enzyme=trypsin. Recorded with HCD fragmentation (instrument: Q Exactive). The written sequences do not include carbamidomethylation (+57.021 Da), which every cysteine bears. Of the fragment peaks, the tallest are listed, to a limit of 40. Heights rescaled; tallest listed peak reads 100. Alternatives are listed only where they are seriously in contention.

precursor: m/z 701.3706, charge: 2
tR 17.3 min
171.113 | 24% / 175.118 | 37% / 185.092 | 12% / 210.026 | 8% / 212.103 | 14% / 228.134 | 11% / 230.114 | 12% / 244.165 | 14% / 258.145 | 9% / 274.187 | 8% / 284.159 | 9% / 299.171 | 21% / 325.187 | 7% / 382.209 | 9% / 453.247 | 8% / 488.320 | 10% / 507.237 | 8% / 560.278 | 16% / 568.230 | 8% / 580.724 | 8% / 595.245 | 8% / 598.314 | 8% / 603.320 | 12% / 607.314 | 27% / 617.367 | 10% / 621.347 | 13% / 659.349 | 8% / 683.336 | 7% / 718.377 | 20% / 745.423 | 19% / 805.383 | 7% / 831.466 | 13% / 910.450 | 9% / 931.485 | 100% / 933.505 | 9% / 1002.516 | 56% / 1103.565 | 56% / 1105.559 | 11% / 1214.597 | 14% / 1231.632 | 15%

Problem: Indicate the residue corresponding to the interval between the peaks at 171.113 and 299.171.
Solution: Peak-to-peak difference 128.058; matches glutamine (Q), residue mass 128.059.

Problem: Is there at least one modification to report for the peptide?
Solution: No, none.

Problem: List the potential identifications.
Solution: AVQTAGEQETLVR
Chance of being right: 0.99

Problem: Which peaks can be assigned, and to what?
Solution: 171.11 (b2), 175.12 (y1), 212.10 (int. QT-H2O), 228.13 (int. VQ), 230.11 (int. QT), 274.19 (y2), 299.17 (b3), 382.21 (b4-H2O), 453.25 (b5-H2O), 488.32 (y4), 607.31 (y11-H2O++), 617.37 (y5), 745.42 (y6), 931.49 (y8), 1002.52 (y9), 1103.57 (y10), 1214.60 (y11-NH3), 1231.63 (y11)

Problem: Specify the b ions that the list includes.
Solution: b2 and b3.

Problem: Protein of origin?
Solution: AP-1 complex subunit gamma (LOC104224239, A0A1U7W275, Nicotiana sylvestris), residues 509 to 521 (other genes whose proteins hold it: 2).